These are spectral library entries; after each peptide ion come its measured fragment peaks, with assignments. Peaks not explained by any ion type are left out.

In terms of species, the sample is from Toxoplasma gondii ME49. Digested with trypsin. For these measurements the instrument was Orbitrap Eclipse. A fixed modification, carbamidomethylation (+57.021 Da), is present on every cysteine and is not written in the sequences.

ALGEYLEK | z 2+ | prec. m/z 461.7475
84.044,5 imm. E-H2O
84.081,6 imm. K-NH3
86.096,100 imm. L/I
102.055,7 imm. E
129.102,12 y(1)-H2O
130.086,4 y(1)-NH3
136.076,25 imm. Y
143.118,3 int. LG-CO
147.113,9 y(1)
157.134,71 a(2)
171.113,4 int. LG
185.129,11 b(2)
187.071,5 int. GE
215.139,5 int. LE-CO
243.135,4 int. LE
258.145,10 y(2)-H2O
276.156,13 y(2)
350.136,25 int. GEY
389.240,11 y(3)
406.200,2 int. EYL
552.303,10 y(4)
681.344,6 y(5)
738.367,66 y(6)
851.448,5 y(7)
P(correct): 0.99

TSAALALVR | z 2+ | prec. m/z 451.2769
86.096,100 imm. L/I
115.086,7 int. AA-CO
131.081,4 int. SA-CO
143.081,11 int. AA
157.133,9 int. AL-CO
158.092,7 y(1)-NH3
159.076,5 int. SA
161.091,34 a(2)
171.076,33 b(2)-H2O
175.119,43 y(1)
185.128,7 int. AL
185.164,46 int. LV-CO
189.087,21 b(2)
213.159,23 int. LV
230.115,6 int. SAA
242.114,25 b(3)-H2O
256.167,6 int. AAL
257.159,7 y(2)-NH3
260.123,12 b(3)
274.188,6 y(2)
313.149,3 b(4)-H2O
327.203,5 int. AALA
331.160,6 b(4)
370.244,4 y(3)-NH3
387.271,12 y(3)
458.309,44 y(4)
571.393,55 y(5)
642.430,59 y(6)
713.467,84 y(7)
782.483,4 y(8)-H2O
800.498,23 y(8)
P(correct): 0.99

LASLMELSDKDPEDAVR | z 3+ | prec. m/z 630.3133
157.133,38 a(2)
173.128,15 int. SL-CO
175.118,14 y(1)
185.128,30 b(2)
201.123,17 int. SL
245.133,6 int. LM
254.150,16 b(3)-H2O
261.090,14 int. ME
272.161,17 b(3)
345.225,19 y(3)
374.174,9 int. LME
446.187,5 int. SDKD
460.255,11 y(4)
461.206,8 int. SLME
622.812,15 y(11)²⁺
686.348,100 y(6)
752.853,25 y(13)²⁺
753.355,31 y(13)²⁺+i
801.377,22 y(7)
809.397,7 y(14)²⁺
809.896,11 y(14)²⁺+i
852.914,28 y(15)²⁺
888.431,17 y(16)²⁺
888.930,35 y(16)²⁺+i
929.471,12 y(8)
1044.491,8 y(9)
1131.530,37 y(10)
1244.615,11 y(11)
P(correct): 0.99